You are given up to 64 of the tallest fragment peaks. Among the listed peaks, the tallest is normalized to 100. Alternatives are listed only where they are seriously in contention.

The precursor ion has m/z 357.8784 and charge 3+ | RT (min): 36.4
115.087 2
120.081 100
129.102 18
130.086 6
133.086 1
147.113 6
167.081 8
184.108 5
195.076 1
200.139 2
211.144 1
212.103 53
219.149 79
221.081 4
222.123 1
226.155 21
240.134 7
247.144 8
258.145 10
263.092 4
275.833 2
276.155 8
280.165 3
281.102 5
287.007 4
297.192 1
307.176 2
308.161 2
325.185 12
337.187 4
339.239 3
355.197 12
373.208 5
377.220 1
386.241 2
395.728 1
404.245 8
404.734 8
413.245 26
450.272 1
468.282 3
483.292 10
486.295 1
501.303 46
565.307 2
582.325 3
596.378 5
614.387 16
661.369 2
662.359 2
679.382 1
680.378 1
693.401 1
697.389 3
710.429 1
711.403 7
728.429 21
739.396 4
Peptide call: FVPNLPKEK
Confidence: almost certain
Formula: C51H82N12O13
Calculated mass: 1070.6124 Da
Intensity explained: 85%
Backbone bonds with an ion: 6 of 8
Source protein: Dipeptidyl peptidase 3 (DPP3, Q9NY33)
Measured neutral mass: 1070.613 Da
Residues whose order the peaks leave open: F1-V2, P6-K7
Peak labels:
* 120.081 = immonium F
* 219.149 = a2
* 212.103 = internal-PN
* 501.303 = y4
* 413.245 = y7++
* 728.429 = y6
* 226.155 = internal-PK
* 129.102 = y1-H2O
* 614.387 = y5
* 325.185 = internal-PNL
* 355.197 = internal-PKE
* 258.145 = y2-H2O
* 483.292 = y4-H2O
* 276.155 = y2
* 404.734 = y7-NH3++
* 247.144 = b2
* 711.403 = y6-NH3
* 130.086 = y1-NH3
* 147.113 = y1
* 184.108 = internal-PN-CO
* 596.378 = y5-H2O
* 337.187 = internal-PKE-H2O
* 468.282 = internal-LPKE
* 339.239 = internal-LPK
* 275.833 = y7+++
* 386.241 = y3-H2O
* 679.382 = internal-PNLPKE
* 211.144 = internal-LP

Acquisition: The biological material was derived from Homo sapiens. The sample was digested using trypsin. Peptides were fragmented with HCD.